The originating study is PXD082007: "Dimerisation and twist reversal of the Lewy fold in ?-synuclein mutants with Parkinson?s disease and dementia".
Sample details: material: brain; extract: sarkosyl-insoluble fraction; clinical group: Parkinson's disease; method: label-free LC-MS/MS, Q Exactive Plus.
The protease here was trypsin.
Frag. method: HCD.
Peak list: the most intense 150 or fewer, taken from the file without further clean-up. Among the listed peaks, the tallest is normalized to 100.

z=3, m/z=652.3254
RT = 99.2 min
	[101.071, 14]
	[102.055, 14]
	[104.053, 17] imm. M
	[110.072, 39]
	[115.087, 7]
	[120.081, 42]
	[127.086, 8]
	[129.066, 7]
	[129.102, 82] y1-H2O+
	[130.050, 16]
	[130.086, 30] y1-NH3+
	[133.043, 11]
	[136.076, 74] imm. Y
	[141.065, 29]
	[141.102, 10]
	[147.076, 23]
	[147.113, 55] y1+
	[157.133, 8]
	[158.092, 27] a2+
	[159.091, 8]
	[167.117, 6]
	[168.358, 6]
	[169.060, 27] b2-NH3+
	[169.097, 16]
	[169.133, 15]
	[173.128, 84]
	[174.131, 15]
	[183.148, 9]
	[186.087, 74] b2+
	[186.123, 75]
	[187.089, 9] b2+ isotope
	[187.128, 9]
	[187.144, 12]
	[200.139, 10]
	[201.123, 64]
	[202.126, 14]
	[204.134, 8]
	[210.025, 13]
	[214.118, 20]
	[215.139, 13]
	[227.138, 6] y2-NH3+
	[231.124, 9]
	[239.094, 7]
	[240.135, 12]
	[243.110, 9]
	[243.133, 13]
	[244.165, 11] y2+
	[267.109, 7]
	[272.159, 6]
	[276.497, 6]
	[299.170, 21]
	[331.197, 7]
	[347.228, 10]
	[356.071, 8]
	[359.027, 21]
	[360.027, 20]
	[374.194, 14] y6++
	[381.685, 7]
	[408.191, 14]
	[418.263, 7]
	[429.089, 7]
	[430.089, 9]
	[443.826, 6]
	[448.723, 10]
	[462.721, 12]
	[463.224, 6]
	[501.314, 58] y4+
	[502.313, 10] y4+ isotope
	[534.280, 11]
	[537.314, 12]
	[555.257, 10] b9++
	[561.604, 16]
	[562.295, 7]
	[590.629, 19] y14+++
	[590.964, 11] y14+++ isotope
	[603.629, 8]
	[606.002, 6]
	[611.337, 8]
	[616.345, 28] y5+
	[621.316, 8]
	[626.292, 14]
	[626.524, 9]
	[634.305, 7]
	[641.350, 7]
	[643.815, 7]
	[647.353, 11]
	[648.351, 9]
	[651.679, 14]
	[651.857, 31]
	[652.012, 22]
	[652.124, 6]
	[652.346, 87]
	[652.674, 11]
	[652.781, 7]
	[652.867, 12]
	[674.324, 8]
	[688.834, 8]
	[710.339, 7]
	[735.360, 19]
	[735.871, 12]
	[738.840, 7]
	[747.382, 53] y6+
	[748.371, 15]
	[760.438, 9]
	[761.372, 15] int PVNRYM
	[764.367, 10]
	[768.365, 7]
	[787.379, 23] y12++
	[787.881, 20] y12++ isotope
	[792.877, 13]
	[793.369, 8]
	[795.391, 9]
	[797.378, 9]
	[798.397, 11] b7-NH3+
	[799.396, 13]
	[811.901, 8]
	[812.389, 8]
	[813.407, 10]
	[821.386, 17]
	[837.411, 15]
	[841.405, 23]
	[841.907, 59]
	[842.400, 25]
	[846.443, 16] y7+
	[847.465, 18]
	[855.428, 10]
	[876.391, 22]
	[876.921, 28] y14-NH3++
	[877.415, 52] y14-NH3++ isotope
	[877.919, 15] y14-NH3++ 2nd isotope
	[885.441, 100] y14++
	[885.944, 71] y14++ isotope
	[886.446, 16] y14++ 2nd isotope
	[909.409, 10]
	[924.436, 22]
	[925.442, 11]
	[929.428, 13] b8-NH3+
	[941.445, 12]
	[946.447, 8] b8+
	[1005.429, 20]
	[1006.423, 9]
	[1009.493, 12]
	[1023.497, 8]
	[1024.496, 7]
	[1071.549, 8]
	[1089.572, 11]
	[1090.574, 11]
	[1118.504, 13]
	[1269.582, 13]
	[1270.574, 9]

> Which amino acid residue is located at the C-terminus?
It is lysine (K).

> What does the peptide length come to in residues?
16 residues.

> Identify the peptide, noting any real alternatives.
ANPVNRYMYVMDTRPK
Estimated probability: 0.99
Competing matches: none